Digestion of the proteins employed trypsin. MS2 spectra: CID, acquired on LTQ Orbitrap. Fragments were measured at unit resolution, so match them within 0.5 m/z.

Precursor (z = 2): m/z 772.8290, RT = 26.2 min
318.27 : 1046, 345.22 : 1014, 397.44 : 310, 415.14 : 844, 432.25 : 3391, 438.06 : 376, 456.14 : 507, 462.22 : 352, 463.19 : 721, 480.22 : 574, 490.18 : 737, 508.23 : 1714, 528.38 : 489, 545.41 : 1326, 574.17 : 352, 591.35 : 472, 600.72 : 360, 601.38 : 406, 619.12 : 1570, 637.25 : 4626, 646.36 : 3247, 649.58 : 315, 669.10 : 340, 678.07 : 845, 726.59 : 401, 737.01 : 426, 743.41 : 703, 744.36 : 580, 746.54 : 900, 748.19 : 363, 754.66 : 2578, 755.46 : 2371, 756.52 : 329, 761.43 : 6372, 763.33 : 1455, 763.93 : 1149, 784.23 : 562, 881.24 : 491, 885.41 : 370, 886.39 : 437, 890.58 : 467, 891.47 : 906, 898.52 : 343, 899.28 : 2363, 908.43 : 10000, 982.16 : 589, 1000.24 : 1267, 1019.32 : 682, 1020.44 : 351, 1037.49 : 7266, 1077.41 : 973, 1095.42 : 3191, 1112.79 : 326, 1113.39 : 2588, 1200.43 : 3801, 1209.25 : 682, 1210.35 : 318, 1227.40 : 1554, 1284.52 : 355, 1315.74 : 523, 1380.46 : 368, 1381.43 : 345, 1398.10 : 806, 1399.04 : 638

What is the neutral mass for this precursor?
With 1.00728 as the proton mass, (m/z − 1.00728) × 2 = 1543.643 Da.

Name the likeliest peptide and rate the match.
{"DGGDYEFDTINGNK": "secure, 99%"}

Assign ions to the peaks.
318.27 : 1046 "y3", 345.22 : 1014 "b4", 397.44 : 310 "none", 415.14 : 844 "y4-NH3", 432.25 : 3391 "y4", 438.06 : 376 "none", 456.14 : 507 "none", 462.22 : 352 "none", 463.19 : 721 "none", 480.22 : 574 "a5", 490.18 : 737 "b5-H2O", 508.23 : 1714 "b5", 528.38 : 489 "y5-NH3", 545.41 : 1326 "y5", 574.17 : 352 "none", 591.35 : 472 "none", 600.72 : 360 "none", 601.38 : 406 "none", 619.12 : 1570 "b6-H2O", 637.25 : 4626 "b6", 646.36 : 3247 "y6", 649.58 : 315 "none", 669.10 : 340 "none", 678.07 : 845 "y12-H2O²⁺", 726.59 : 401 "none", 737.01 : 426 "none", 743.41 : 703 "y7-H2O", 744.36 : 580 "none", 746.54 : 900 "none", 748.19 : 363 "none", 754.66 : 2578 "none", 755.46 : 2371 "none", 756.52 : 329 "none", 761.43 : 6372 "y7", 763.33 : 1455 "none", 763.93 : 1149 "precursor-H2O²⁺", 784.23 : 562 "b7", 881.24 : 491 "b8-H2O", 885.41 : 370 "none", 886.39 : 437 "none", 890.58 : 467 "y8-H2O", 891.47 : 906 "y8-NH3", 898.52 : 343 "none", 899.28 : 2363 "b8", 908.43 : 10000 "y8", 982.16 : 589 "none", 1000.24 : 1267 "b9", 1019.32 : 682 "none", 1020.44 : 351 "none", 1037.49 : 7266 "y9", 1077.41 : 973 "none", 1095.42 : 3191 "b10-H2O", 1112.79 : 326 "none", 1113.39 : 2588 "b10", 1200.43 : 3801 "y10", 1209.25 : 682 "none", 1210.35 : 318 "none", 1227.40 : 1554 "b11", 1284.52 : 355 "b12", 1315.74 : 523 "y11", 1380.46 : 368 "b13-H2O", 1381.43 : 345 "none", 1398.10 : 806 "none", 1399.04 : 638 "none"